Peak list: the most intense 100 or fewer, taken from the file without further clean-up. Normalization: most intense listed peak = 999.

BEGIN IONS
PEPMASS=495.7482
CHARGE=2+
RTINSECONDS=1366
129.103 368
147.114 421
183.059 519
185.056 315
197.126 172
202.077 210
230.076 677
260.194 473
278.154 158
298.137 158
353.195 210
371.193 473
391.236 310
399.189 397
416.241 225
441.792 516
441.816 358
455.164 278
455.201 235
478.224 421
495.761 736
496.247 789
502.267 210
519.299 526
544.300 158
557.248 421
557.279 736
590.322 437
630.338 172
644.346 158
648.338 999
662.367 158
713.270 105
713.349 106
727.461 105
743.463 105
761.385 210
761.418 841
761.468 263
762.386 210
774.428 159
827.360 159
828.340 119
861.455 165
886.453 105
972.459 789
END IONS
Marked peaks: 147.114 y1 +K, 278.154 y2 +M, 391.236 y3 +I, 519.299 y4 +Q, 648.338 y5 +E, 761.418 y6 +L, 230.076 b2 +DN, 713.349 b6, 129.103 y1-H2O, 502.267 y4-NH3, 630.338 y5-H2O, 827.360 b7-NH3, 371.193 internal LEQ
Candidates:
  DNLEQIMK, 99%
Modified residues: none
Formula: C41H71N11O15S
Monoisotopic mass: 989.4852 Da
Precursor error: -3.4 ppm
Bonds covered: 6 of 7

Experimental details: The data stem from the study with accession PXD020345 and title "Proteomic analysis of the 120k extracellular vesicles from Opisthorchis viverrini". This one is from Opisthorchis viverrini. The study characterises the proteome of purified 120k extracellular vesicles secreted by adult Opisthorchis viverrini liver flukes. The vesicles were split by sequential extraction into surface peptides released by trypsin shaving, intravesicular cargo proteins and membrane proteins. Cargo and membrane proteins were each run on a gel and cut into five slices. Recorded for this sample: material: 120k extracellular vesicles from adult worm excretory/secretory products; medium: RPMI 1640 with 1% glucose; fraction: gel slice 4. The enzyme used for digestion was trypsin. The mass spectrometer used for acquisition was TripleTOF 6600.